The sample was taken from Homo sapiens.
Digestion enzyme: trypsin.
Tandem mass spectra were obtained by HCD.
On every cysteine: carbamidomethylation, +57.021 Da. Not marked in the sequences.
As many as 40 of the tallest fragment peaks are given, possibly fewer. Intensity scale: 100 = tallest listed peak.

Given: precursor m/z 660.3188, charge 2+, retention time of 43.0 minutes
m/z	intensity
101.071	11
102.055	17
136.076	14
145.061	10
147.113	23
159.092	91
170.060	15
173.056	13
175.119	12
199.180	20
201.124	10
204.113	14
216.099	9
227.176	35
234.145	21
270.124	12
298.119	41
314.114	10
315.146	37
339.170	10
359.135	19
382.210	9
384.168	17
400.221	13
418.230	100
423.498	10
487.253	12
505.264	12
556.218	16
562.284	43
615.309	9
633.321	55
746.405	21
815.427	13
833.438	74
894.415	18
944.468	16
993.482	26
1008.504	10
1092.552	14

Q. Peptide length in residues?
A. It contains 12 residues.

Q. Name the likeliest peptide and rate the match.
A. (+43.01)-EWQSLAGSPSSK
Probability correct: 99%
Alternatives: none

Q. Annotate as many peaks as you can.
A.
| m/z | ion |
|---|---|
| 101.071 | Imm-Q |
| 102.055 | Imm-E |
| 145.061 | a1 |
| 147.113 | y1 |
| 159.092 | Imm-W |
| 173.056 | b1 |
| 201.124 | int(SL) |
| 216.099 | int(QS) |
| 234.145 | y2 |
| 315.146 | int(WQ) |
| 359.135 | b2 |
| 400.221 | y4-18 |
| 418.230 | y4 |
| 487.253 | y5-18 |
| 505.264 | y5 |
| 556.218 | b4-18 |
| 562.284 | y6 |
| 615.309 | y7-18 |
| 633.321 | y7 |
| 746.405 | y8 |
| 815.427 | y9-18 |
| 833.438 | y9 |
| 944.468 | y10-17 |

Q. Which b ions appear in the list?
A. b1 and b2.

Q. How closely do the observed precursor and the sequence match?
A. Computed m/z 660.3149, giving +5.8 ppm error.